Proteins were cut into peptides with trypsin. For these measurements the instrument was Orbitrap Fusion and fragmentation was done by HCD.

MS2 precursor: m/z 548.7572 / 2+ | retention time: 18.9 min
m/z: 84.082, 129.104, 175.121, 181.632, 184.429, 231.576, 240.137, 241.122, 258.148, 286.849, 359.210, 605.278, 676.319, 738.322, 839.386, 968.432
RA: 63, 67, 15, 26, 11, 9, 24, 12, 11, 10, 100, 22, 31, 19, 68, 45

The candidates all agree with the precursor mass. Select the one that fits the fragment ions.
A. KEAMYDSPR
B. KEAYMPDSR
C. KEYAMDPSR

C (KEYAMDPSR). The b and y ions that match come to 6 for A, 5 for B and 8 for C.

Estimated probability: 0.99
Assigned peaks:
imm K-NH3 84.08
y1 175.12
b2-H2O 240.14
b2-NH3 241.12
b2 258.15
y3 359.21
y5 605.28
y6 676.32
b6 738.32
y7 839.39
y8 968.43